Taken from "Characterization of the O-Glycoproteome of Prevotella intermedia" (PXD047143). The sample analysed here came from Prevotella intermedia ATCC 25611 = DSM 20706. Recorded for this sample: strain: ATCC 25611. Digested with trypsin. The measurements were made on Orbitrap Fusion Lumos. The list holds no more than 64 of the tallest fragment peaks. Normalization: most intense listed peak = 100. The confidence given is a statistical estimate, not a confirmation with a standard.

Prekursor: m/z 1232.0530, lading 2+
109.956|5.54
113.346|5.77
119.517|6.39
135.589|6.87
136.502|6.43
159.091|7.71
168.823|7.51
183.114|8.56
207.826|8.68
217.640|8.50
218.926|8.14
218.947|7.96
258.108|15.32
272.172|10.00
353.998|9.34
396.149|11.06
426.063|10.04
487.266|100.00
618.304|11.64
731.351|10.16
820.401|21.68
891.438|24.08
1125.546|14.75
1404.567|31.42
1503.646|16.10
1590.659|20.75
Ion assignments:
y4 487.27
y5 618.30
y7 820.40
y8 891.44
y10 1125.55
y12 1404.57
y13 1503.65
y14 1590.66
b2-H2O 183.11
internal-AAD 258.11
immonium W 159.09
Best candidate: ISSTAADGGLSVGC(+119.00)YAATTMPGWK, probability 0.40
Observed mass: 2462.091 Da